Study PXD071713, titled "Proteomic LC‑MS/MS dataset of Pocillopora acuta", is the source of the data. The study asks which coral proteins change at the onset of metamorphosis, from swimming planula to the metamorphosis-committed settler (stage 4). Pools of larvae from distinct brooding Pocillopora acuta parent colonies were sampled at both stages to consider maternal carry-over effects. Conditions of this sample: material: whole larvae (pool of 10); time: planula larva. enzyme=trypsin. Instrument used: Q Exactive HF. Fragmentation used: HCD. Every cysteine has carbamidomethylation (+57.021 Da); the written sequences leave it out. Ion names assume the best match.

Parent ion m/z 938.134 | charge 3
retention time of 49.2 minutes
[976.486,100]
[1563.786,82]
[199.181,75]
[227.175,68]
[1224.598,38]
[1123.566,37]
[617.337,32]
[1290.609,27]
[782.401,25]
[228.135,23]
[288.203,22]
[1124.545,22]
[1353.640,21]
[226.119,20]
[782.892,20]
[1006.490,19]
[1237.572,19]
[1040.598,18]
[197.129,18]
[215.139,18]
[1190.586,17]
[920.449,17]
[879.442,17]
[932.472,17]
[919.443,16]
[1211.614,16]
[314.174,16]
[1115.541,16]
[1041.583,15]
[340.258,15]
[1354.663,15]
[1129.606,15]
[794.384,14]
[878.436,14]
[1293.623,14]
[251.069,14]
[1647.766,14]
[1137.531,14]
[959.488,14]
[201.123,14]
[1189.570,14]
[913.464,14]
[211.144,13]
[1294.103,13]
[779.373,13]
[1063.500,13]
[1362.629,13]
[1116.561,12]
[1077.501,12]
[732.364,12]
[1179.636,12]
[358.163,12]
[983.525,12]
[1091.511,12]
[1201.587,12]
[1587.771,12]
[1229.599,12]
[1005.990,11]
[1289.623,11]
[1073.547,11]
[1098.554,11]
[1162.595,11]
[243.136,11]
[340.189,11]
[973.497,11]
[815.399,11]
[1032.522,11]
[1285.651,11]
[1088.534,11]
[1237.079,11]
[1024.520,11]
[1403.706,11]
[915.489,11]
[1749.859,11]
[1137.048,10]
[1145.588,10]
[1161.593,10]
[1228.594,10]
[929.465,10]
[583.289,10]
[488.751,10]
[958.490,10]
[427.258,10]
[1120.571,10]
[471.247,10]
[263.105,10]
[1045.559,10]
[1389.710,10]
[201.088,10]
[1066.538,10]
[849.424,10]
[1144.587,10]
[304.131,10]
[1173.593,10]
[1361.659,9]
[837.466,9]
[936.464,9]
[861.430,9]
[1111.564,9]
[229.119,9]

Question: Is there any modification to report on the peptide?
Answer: The answer is no.

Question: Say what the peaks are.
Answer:
  617.337 y5+
  732.364 y6+
  879.442 y7+
  976.486 y8+
  488.751 y8++
  1123.566 y9+
  1224.598 y10+
  1353.640 y11+
  1563.786 y13+
  782.401 y13++
  1749.859 y15+
  1005.990 y17++
  1063.500 y18++
  1137.048 y19++
  1237.079 y21++
  1293.623 y22++
  227.175 b2+
  340.258 b3+
  1120.571 b10+
  861.430 y7-H2O+
  958.490 y8-H2O+
  199.181 a2+
  932.472 precursor-NH3+++
  314.174 int. LAE
  340.189 int. EPL
  427.258 int. ILAE
  1006.490 y17++ M+1
  1237.572 y21++ M+1

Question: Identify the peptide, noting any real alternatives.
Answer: LILAEFDFNGEPLETFPFDQGKER - 0.99

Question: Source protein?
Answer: Sulfide:quinone oxidoreductase, mitochondrial (pdam_00001077, A0A3M6V267, Pocillopora damicornis), residues 378 to 401; number of other genes with the same peptide: 1.

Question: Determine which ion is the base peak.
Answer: You are looking at y8+ at m/z 976.486, which corresponds to the last 8 residues (PFDQGKER), charge 1+.

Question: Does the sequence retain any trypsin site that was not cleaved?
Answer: n = 1; after K22.